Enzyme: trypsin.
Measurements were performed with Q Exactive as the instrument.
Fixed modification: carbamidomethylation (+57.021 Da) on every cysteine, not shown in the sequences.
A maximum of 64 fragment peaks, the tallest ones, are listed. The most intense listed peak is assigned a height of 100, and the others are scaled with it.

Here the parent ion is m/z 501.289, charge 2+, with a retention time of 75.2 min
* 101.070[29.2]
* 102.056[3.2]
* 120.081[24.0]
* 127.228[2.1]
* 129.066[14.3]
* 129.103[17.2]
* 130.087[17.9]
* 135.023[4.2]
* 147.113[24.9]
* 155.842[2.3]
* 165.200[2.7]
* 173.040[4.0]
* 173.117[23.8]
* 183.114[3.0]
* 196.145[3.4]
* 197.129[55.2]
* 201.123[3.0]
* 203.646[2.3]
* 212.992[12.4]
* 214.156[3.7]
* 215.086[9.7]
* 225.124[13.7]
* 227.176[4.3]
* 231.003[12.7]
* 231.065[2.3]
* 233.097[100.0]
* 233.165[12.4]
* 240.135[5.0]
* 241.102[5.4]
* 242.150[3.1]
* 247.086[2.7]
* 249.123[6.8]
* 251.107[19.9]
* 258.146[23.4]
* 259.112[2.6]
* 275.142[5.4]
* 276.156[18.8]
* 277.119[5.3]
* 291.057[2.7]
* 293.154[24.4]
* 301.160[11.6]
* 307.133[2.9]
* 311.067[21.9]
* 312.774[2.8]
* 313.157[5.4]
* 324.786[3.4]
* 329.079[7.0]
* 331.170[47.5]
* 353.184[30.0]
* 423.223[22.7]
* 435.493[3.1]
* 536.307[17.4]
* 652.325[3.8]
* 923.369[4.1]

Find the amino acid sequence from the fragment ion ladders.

The uncharged mass of the precursor at m/z 501.289 (2+) is 1000.563 Da.

The y ions, taken from the C-terminus, build up from water plus a proton (19.018):
y1 147.113: +128.095 = K
y2 276.156: +129.043 = E
y3 423.223: +147.067 = F
y4 536.307: +113.084 = L/I
From the final y ion to the full peptide (MH+): 465.26 = a gap, left open

b series, N-terminal end first, starting from the mass of a proton (1.007):
b? 225.124: +224.117 = a gap, left open
b? 353.184: +128.060 = Q

Joining the ladders at b 353.184 and y 536.307: 113.09 = L/I

Reading, N- to C-terminus: (224.117 Da)QLLFEK (unresolved stretches are given as masses). Mass does not tell L from I, so L stands for either.

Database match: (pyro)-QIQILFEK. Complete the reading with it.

(pyro)-QI weighs 224.116, for the gap of 224.117.
Its calculated mass is 1000.559 Da, and the precursor gives 1000.563.

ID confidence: confident, 99%
Fragment annotation:
| m/z | ion |
|---|---|
| 101.070 | immonium Q |
| 102.056 | immonium E |
| 120.081 | immonium F |
| 129.103 | y_1-H2O |
| 130.087 | y_1-NH3 |
| 147.113 | y_1 |
| 197.129 | a_2 |
| 225.124 | b_2 |
| 258.146 | y_2-H2O |
| 276.156 | y_2 |
| 353.184 | b_3 |
| 423.223 | y_3 |
| 536.307 | y_4 |